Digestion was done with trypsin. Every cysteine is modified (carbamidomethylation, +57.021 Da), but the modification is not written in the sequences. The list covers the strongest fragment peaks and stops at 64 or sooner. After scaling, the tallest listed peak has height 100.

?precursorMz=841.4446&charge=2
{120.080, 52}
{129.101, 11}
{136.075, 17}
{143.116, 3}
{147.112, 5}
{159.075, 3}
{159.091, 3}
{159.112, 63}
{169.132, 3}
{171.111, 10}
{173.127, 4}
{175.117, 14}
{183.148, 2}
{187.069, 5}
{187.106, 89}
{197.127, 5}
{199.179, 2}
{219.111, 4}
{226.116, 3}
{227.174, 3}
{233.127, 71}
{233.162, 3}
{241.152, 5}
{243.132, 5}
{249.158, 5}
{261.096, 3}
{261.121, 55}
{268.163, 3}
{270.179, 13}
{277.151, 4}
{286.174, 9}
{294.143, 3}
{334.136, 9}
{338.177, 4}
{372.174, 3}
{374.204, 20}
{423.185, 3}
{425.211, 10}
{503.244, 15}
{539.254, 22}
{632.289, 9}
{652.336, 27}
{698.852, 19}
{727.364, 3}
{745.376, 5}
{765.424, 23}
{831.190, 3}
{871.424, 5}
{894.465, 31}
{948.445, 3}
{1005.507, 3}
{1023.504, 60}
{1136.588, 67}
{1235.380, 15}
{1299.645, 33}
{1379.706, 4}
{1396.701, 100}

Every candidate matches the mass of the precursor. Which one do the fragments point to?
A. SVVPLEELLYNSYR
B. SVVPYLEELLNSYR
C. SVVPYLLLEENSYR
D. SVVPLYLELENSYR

B

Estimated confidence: 99%
Peak identities: 136.075 -> immonium Y; 159.112 -> a2; 169.132 -> int(VP-CO); 175.117 -> y1; 187.106 -> b2; 197.127 -> int(VP); 199.179 -> int(LL-CO); 227.174 -> int(LL); 233.127 -> int(PY-CO); 243.132 -> int(LE); 249.158 -> int(YL-CO); 261.121 -> int(PY); 268.163 -> b3-H2O; 277.151 -> int(YL); 286.174 -> b3; 338.177 -> y2; 372.174 -> int(LEE); 374.204 -> int(PYL); 425.211 -> y3; 503.244 -> int(PYLE); 539.254 -> y4; 632.289 -> int(PYLEE); 652.336 -> y5; 698.852 -> y11^2+; 745.376 -> int(PYLEEL); 765.424 -> y6; 894.465 -> y7; 1023.504 -> y8; 1136.588 -> y9; 1299.645 -> y10; 1396.701 -> y11